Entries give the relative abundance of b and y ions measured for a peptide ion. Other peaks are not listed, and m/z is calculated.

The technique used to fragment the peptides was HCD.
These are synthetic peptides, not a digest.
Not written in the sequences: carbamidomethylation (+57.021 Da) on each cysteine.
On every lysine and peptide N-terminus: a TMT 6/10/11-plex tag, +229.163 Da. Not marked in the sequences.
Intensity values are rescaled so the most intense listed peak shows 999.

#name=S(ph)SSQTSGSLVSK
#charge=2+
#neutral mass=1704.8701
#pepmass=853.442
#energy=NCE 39
m/z intensidad asignación
376.276 579 y1
397.169 180 b1
463.308 999 y2
562.376 400 y3
675.460 170 y4
699.291 40 b4
762.492 110 y5
819.514 200 y6
906.546 200 y7
1007.593 140 y8
1135.652 50 y9
1222.684 50 y10
1309.716 30 y11
$$$$

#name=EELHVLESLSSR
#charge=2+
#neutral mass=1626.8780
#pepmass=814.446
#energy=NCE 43
m/z intensidad asignación
175.119 370 y1
262.151 100 y2
349.183 90 y3
359.213 490 b1
462.267 70 y4
475.779 80 b6^2
488.255 999 b2
540.300 80 b7^2
549.299 430 y5
583.816 30 b8^2
601.339 889 b3
678.342 120 y6
738.398 589 b4
791.426 220 y7
837.467 180 b5
890.494 170 y8
1027.553 160 y9
1140.637 110 y10
1269.680 50 y11
$$$$

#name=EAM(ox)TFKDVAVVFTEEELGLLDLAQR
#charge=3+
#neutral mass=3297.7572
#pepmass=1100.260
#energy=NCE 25
m/z intensidad asignación
374.215 210 y3
487.299 440 y4
602.326 400 y5
649.347 440 b7^2
715.410 320 y6
734.400 320 b9^2
783.934 470 b10^2
828.494 270 y7
833.468 939 b11^2
885.515 779 y8
907.002 420 b12^2
957.526 210 b13^2
998.599 240 y9
1022.047 280 b14^2
1151.090 629 b16^2
1207.632 999 b17^2
1236.143 310 b18^2
1292.685 380 b19^2
1349.227 290 b20^2
1463.282 180 b22^2
1486.775 230 y13
1732.912 180 y15
$$$$

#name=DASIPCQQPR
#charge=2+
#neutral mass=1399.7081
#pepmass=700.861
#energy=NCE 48
m/z intensidad asignación
175.119 230 y1
272.172 400 y2
345.197 609 b1
400.230 60 y3
416.234 380 b2
493.248 20 y8^2
503.266 999 b3
528.289 50 y4
616.350 410 b4
688.320 20 y5
713.403 10 b5
785.372 140 y6
873.434 30 b6
898.456 20 y7
985.488 30 y8
1056.526 120 y9
$$$$

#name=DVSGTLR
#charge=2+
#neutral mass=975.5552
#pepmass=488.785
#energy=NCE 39
m/z intensidad asignación
175.119 999 y1
288.203 73 y2
345.197 463 b1
389.251 24 y3
444.266 171 b2
446.272 49 y4
531.298 195 b3
533.304 171 y5
588.319 439 b4
632.373 804 y6
689.367 828 b5
802.451 171 b6
$$$$

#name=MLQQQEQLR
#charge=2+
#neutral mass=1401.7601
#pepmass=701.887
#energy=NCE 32
m/z intensidad asignación
175.119 999 y1
361.211 699 b1
416.262 430 y3
474.295 549 b2
602.353 659 b3
673.363 180 y5
730.412 450 b4
801.421 320 y6
858.471 340 b5
929.480 470 y7
987.513 599 b6
1042.564 859 y8
1115.572 490 b7
1228.656 420 b8
$$$$

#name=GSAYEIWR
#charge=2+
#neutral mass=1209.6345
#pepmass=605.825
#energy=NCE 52
m/z intensidad asignación
175.119 969 y1
287.192 230 b1
361.198 140 y2
374.224 619 b2
445.261 999 b3
474.282 90 y3
603.325 10 y4
608.324 390 b4
737.367 160 b5
$$$$

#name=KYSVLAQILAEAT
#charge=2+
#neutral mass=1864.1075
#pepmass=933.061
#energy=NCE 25
m/z intensidad asignación
320.145 10 y3
391.182 10 y4
504.266 20 y5
560.860 30 b6^2
587.428 10 b1
617.350 10 y6
624.889 230 b7^2
681.431 559 b8^2
737.974 679 b9^2
773.492 629 b10^2
837.523 60 b3
838.013 999 b11^2
873.532 619 b12^2
936.592 20 b4
1049.676 20 b5
1120.713 20 b6
1248.772 30 b7
1361.856 30 b8
1474.940 10 b9
$$$$

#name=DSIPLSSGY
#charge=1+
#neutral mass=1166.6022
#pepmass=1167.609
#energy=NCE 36
m/z intensidad asignación
182.081 20 y1
239.103 50 y2
326.135 20 y3
345.197 270 b1
413.167 20 y4
432.229 999 b2
545.313 430 b3
623.304 60 y6
642.366 90 b4
755.450 60 b5
842.482 20 b6
$$$$

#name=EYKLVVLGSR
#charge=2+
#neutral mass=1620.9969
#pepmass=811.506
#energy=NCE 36
m/z intensidad asignación
175.119 819 y1
262.151 80 y2
319.172 190 y3
359.213 420 b1
432.257 180 y4
522.276 160 b2
531.325 240 y5
546.347 879 b5^2
550.871 120 y8^2
595.881 999 b6^2
630.393 220 y6
632.403 789 y9^2
652.423 619 b7^2
680.934 360 b8^2
724.450 330 b9^2
743.477 300 y7
992.618 310 b4
1091.687 509 b5
1100.735 170 y8
1190.755 390 b6
1263.799 410 y9
1303.839 160 b7
1447.892 450 b9
$$$$

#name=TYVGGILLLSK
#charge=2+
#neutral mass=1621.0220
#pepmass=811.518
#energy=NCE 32
m/z intensidad asignación
331.218 639 b1
376.276 470 y1
463.308 789 y2
494.281 789 b2
576.392 649 y3
593.350 839 b3
650.371 260 b4
689.476 529 y4
707.393 360 b5
820.477 679 b6
915.644 130 y6
933.561 699 b7
972.665 260 y7
1029.687 999 y8
1046.645 599 b8
1128.755 450 y9
1159.729 390 b9
1246.761 150 b10
1291.819 400 y10
$$$$

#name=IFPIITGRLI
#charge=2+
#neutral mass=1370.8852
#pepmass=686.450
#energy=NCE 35
m/z intensidad asignación
132.102 20 y1
245.186 80 y2
343.254 999 b1
401.287 10 y3
441.792 20 y8^2
458.309 60 y4
490.323 569 b2
515.326 20 y9^2
559.356 80 y5
564.361 430 b8^2
587.375 20 b3
620.903 60 b9^2
672.440 100 y6
700.460 210 b4
813.544 130 b5
882.577 430 y8
914.591 30 b6
971.613 20 b7
1029.646 350 y9
$$$$

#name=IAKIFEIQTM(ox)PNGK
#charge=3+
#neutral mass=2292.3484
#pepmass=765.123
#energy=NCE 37
m/z intensidad asignación
322.700 140 y4^2
343.254 110 b1
376.276 80 y1
386.278 90 b3^2
396.218 20 y5^2
414.291 50 b2
433.297 180 y2
442.820 120 b4^2
516.354 160 b5^2
547.340 150 y3
580.876 779 b6^2
637.418 400 b7^2
644.393 999 y4
701.447 619 b8^2
751.971 330 b9^2
791.428 50 y5
825.489 60 b10^2
884.633 50 b4
892.476 70 y6
976.058 20 y13^2
1020.535 30 y7
1031.702 40 b5
1160.744 160 b6
1273.828 90 b7
1401.887 70 b8
1502.935 30 b9
$$$$